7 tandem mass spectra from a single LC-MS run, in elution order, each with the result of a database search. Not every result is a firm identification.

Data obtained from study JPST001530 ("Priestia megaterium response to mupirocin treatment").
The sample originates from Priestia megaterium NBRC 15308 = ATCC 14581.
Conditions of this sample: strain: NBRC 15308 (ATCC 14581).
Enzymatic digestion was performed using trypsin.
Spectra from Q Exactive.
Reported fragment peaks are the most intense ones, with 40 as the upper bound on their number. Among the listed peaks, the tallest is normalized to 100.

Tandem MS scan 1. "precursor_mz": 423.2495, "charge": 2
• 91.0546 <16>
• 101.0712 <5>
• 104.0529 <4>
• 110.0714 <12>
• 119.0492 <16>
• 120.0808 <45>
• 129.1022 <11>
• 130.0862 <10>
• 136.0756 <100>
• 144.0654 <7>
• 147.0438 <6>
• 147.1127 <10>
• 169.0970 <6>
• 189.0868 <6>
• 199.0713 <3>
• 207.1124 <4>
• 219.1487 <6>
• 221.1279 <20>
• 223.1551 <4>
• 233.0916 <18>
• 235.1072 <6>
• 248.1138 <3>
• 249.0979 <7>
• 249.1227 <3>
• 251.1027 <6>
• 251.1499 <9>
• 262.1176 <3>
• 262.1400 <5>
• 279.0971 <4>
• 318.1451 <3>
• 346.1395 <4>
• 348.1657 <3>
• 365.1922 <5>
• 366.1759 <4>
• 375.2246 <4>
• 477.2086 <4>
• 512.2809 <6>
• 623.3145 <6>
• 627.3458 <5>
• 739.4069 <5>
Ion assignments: 129.1022 -> y1-H2O, 130.0862 -> y1-NH3, 147.1127 -> y1, 101.0712 -> immonium Q, 104.0529 -> immonium M
Candidate: MNIIQVK - 0.50; else KGDQVVAK selected as M+1 - 0.05
The fragments do not clearly separate these candidates.
Neutral mass: 844.484 Da

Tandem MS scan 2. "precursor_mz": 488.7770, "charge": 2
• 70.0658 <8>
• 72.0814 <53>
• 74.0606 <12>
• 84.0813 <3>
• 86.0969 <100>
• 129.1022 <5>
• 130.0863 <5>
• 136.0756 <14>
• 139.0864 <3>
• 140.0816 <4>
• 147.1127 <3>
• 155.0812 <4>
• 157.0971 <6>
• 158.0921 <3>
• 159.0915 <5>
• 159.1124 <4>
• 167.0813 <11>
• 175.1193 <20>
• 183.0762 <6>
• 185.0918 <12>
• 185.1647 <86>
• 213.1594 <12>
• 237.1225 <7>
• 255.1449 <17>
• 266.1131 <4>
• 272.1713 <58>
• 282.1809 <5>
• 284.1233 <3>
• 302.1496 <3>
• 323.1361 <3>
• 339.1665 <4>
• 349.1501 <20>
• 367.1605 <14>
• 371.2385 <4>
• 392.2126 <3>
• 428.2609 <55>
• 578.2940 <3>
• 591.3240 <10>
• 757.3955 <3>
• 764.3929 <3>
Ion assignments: 86.0969 -> immonium L/I, 185.1647 -> a2, 72.0814 -> immonium V, 213.1594 -> b2, 129.1022 -> y1-H2O, 159.0915 -> immonium W, 130.0863 -> y1-NH3, 282.1809 -> b3-H2O, 84.0813 -> immonium K-NH3, 147.1127 -> y1, 392.2126 -> y4, 764.3929 -> y7, 578.2940 -> y5
Candidate: VISVWSSAK - 0.99
Cleavages seen: 4 of 8
Neutral mass: 975.539 Da

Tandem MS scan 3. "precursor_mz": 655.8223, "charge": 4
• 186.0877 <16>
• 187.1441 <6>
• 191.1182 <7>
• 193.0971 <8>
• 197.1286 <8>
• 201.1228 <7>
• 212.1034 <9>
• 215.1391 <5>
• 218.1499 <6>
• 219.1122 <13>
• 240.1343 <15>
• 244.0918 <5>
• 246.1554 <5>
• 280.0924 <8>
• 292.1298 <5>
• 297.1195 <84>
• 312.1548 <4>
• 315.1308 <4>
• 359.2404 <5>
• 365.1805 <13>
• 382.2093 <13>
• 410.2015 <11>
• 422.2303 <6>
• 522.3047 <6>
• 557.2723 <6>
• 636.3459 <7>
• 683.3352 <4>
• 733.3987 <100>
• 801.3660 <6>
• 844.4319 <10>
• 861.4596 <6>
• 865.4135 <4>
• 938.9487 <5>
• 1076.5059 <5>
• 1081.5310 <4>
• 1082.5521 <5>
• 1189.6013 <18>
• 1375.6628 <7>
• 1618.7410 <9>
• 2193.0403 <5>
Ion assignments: 297.1195 -> b3-H2O, 1189.6013 -> y10, 410.2015 -> b4-H2O, 1618.7410 -> y14, 201.1228 -> y2-NH3, 1375.6628 -> y12, 557.2723 -> b5-H2O, 801.3660 -> y14-NH3^2, 218.1499 -> y2, 2193.0403 -> y19, 1076.5059 -> y9, 315.1308 -> b3, 865.4135 -> y15-NH3^2
Candidate: EGQIFAVEKNEADLENCRENLAK - 0.90
Cleavages seen: 7 of 22
Neutral mass: 2619.260 Da
Likely also present: IKEAIDTLGYQPNYLAR, 3+, precursor 655.69. Ions: 246.1554 -> y2, 359.2404 -> y3, 522.3047 -> y4, 636.3459 -> y5, 733.3987 -> y6, 861.4596 -> y7

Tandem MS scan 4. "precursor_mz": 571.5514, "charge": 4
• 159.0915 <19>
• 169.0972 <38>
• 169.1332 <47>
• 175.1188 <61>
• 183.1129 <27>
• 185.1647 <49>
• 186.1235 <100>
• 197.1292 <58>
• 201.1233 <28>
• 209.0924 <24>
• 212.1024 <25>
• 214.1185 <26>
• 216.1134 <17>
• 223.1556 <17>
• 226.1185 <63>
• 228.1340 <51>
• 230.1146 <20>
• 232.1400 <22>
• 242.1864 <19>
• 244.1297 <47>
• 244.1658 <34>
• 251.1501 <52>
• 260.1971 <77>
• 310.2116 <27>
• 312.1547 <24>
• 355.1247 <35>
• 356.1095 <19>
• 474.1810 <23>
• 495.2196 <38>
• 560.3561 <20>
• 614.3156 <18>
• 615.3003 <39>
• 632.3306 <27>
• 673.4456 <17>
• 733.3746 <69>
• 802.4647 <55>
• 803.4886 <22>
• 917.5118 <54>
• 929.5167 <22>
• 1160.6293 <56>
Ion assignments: 260.1971 -> y2, 733.3746 -> y6, 226.1185 -> b2-H2O, 1160.6293 -> b10, 244.1297 -> b2, 615.3003 -> y5-NH3, 495.2196 -> int. HLED, 310.2116 -> int. PVL, 632.3306 -> y5, 312.1547 -> int. DPV, 474.1810 -> int. TQED, 803.4886 -> b7, 560.3561 -> int. PVLLH, 242.1864 -> y2-H2O, 614.3156 -> y5-H2O, 673.4456 -> int. PVLLHL
Candidate: KDPVLLHLEDYNLTQEDLK - 0.90
Cleavages seen: 6 of 18
Neutral mass: 2282.176 Da

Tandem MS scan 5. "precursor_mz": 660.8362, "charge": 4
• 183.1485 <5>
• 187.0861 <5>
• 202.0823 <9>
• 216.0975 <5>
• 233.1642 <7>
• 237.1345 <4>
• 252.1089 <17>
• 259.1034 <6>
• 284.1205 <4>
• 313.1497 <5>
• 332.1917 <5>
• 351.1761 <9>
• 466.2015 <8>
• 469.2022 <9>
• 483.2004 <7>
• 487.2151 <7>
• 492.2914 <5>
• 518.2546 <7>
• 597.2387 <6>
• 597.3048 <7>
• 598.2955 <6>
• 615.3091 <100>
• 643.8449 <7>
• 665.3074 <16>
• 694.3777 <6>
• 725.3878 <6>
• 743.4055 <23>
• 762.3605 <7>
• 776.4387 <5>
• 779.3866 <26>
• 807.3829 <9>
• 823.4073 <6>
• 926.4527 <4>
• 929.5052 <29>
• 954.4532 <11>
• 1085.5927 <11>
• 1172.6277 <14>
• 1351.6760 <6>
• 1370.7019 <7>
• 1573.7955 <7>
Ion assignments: 615.3091 -> y6, 929.5052 -> y9, 779.3866 -> a7, 743.4055 -> y7, 252.1089 -> int. HN, 1172.6277 -> y12, 954.4532 -> b8, 1085.5927 -> y11, 351.1761 -> int. VHN, 807.3829 -> b7, 469.2022 -> int. PGENA, 202.0823 -> int. NS, 466.2015 -> int. DVHN, 483.2004 -> b4, 643.8449 -> y13^2, 597.3048 -> y6-H2O, 518.2546 -> y5, 1370.7019 -> y14-NH3, 1573.7955 -> y15, 259.1034 -> int. NSG, 725.3878 -> y7-H2O, 597.2387 -> b5, 332.1917 -> y3, 216.0975 -> int. TN, 926.4527 -> a8, 237.1345 -> int. VH
Candidate: MDVHNPLFLWTNSGVSVKPGENAK - 0.99
Cleavages seen: 13 of 23
Neutral mass: 2639.316 Da

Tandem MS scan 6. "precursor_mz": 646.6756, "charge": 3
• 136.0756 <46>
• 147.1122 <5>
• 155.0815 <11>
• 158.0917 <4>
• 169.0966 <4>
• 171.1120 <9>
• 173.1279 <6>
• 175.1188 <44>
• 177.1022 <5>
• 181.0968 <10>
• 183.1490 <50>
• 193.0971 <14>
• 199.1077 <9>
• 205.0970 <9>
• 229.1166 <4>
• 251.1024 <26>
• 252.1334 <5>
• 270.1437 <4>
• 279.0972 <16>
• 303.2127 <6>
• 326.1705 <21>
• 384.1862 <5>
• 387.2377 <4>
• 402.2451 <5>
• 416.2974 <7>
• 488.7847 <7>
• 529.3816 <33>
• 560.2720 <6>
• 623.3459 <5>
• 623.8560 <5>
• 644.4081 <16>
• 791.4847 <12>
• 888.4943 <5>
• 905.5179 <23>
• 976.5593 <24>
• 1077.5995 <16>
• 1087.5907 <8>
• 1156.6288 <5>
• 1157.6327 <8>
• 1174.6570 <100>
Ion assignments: 1174.6570 -> y10, 136.0756 -> immonium Y, 175.1188 -> y1, 529.3816 -> y4, 251.1024 -> int. DY-CO, 976.5593 -> y8, 905.5179 -> y7, 326.1705 -> int. PID, 279.0972 -> int. DY, 1077.5995 -> y9, 644.4081 -> y5, 791.4847 -> y6, 155.0815 -> int. GP, 181.0968 -> int. PT-H2O, 171.1120 -> int. PT-CO, 205.0970 -> b2, 199.1077 -> int. PT, 1157.6327 -> y10-NH3, 488.7847 -> y8^2, 416.2974 -> y3, 560.2720 -> int. PIDYA, 303.2127 -> y2, 384.1862 -> int. PTAN, 177.1022 -> a2, 252.1334 -> int. APT-H2O, 888.4943 -> y7-NH3, 623.3459 -> y11^2, 169.0966 -> int. AP, 229.1166 -> int. ID, 387.2377 -> y6-H2O^2, 270.1437 -> int. APT, 158.0917 -> y1-NH3
Candidate: FGPIDYAPTANFDLLKR - 0.99
Cleavages seen: 12 of 16
Neutral mass: 1937.005 Da

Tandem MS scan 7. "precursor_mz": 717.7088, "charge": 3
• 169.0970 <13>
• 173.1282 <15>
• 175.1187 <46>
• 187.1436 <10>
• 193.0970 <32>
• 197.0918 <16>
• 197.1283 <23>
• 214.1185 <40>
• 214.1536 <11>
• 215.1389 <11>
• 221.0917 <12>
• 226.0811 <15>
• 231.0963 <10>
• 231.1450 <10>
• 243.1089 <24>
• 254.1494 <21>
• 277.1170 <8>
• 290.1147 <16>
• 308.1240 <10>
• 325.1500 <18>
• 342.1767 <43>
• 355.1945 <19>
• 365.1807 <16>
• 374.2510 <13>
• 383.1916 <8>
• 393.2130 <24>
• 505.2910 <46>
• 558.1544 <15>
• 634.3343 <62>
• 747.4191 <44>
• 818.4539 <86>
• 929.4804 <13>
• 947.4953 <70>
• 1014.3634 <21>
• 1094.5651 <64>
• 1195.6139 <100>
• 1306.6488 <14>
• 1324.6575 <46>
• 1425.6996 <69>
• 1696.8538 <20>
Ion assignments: 1195.6139 -> y10, 818.4539 -> y7, 947.4953 -> y8, 1425.6996 -> y12, 1094.5651 -> y9, 634.3343 -> y5, 175.1187 -> y1, 505.2910 -> y4, 1324.6575 -> y11, 747.4191 -> y6, 342.1767 -> b3, 214.1185 -> b2, 243.1089 -> int. NQ, 197.1283 -> int. TL-H2O, 1696.8538 -> y15, 325.1500 -> b3-NH3, 197.0918 -> b2-NH3, 1306.6488 -> y11-H2O, 374.2510 -> y3, 929.4804 -> y8-H2O, 215.1389 -> int. TL, 231.0963 -> int. TE, 187.1436 -> int. TL-CO, 277.1170 -> int. FE
Candidate: VNQIGTLTETFEAIEMAKR - 0.99
Cleavages seen: 14 of 18
Neutral mass: 2150.105 Da